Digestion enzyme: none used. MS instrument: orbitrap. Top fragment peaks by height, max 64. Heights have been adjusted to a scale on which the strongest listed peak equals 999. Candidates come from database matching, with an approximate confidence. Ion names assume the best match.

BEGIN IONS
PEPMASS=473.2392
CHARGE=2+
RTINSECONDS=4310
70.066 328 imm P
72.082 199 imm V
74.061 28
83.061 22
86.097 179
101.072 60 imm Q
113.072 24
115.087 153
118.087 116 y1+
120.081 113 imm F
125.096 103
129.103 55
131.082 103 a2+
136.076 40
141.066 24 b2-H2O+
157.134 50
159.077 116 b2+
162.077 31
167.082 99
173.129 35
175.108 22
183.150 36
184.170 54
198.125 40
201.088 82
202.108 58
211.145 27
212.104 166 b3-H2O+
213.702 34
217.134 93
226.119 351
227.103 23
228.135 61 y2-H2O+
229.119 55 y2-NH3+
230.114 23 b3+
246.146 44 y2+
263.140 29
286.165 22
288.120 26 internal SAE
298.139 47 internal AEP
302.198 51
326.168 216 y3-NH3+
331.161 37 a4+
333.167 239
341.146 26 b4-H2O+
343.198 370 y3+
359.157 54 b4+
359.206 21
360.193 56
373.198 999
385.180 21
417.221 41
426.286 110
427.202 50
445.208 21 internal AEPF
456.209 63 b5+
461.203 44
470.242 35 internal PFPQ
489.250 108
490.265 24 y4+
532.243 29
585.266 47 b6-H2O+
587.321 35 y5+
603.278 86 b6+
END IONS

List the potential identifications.
ASAEPFPQV
Confidence: 0.99

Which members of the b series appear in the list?
b2, b3, b4, b5 and b6.